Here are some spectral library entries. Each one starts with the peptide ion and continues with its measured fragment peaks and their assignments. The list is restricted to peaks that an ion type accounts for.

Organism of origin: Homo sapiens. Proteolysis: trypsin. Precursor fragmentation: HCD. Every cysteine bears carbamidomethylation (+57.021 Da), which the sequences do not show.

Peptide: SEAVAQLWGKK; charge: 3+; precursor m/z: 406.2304
<pre>
129.103   378 "y1-H2O"
130.086   60 "y1-NH3"
143.119   704 "internal-AV-CO"
147.114   132 "y1"
159.093   132 "imm(W)"
171.114   355 "internal-AV"
186.124   122 "internal-GK"
189.088   999 "a2"
200.103   105 "internal-AQ"
217.083   424 "b2"
288.121   104 "b3"
332.231   142 "y3"
372.206   110 "internal-WGK"
387.188   145 "b4"
415.747   342 "y7++"
500.805   335 "y9++"
518.310   393 "y4"
631.397   177 "y5"
759.452   143 "y6"
830.488   916 "y7"
</pre>
Estimated confidence: 99%

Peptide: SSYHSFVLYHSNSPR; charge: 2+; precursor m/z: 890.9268
<pre>
136.076   999 "imm(Y)"
175.119   714 "y1"
255.145   241 "y2-NH3"
272.172   258 "y2"
320.123   219 "b3-H2O"
447.199   545 "a4"
475.194   467 "b4"
534.229   203 "a5"
544.214   385 "b5-H2O"
560.280   611 "y5"
562.227   512 "b5"
681.302   275 "a6"
691.286   246 "b6-H2O"
697.339   410 "y6"
709.292   144 "b6"
790.351   142 "b7-H2O"
860.400   612 "y7"
973.488   490 "y8"
1072.552   274 "y9"
1219.629   274 "y10"
1306.661   340 "y11"
</pre>
Estimated confidence: 99%